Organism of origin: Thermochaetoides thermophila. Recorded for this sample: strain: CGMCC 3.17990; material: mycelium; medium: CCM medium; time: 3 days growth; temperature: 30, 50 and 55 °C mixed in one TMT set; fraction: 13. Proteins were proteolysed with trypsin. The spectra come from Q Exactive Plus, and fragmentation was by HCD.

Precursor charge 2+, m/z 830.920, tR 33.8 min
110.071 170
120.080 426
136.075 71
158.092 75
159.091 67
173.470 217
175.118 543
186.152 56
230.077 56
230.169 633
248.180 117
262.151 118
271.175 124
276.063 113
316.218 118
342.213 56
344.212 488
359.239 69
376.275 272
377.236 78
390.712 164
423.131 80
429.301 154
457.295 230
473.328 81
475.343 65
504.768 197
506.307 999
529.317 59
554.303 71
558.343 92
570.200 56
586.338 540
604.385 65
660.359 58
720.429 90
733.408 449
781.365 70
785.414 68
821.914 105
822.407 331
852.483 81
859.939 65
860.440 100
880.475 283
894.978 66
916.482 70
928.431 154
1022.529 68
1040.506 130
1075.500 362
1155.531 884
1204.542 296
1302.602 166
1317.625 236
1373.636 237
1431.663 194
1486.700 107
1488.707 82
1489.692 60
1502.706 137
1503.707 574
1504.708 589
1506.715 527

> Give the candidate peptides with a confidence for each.
[+229.1629]-NLEFFC[+57.0215]DFALR
Conf.: secure
Other candidates: nothing close

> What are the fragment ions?
- y1, 175.118
- y3, 359.239
- y4, 506.307
- y6, 781.365
- y7, 928.431
- y8, 1075.500
- y9, 1204.542
- y10, 1317.625
- b1, 344.212
- b2, 457.295
- b3, 586.338
- b4, 733.408
- b5, 880.475
- b6, 1040.506
- b7, 1155.531
- b8, 1302.602
- b9, 1373.636
- y1-NH3, 158.092
- y2-NH3, 271.175
- y3-NH3, 342.213
- a1, 316.218
- a2, 429.301
- a3, 558.343
- a5, 852.483
- prec-H2O 2+, 821.914
- prec-NH3 2+, 822.407
- C[+57.0215]D internal, 276.063
- FC[+57.0215]D internal, 423.131
- FFC[+57.0215]D internal, 570.200
- immonium F, 120.080
- intact tag, 230.169

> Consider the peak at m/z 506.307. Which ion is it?
The peak at m/z 506.307 is the ion y4, which here means the last 4 residues (FALR), charge 1+.

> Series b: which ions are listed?
b1, b2, b3, b4, b5, b6, b7, b8 and b9.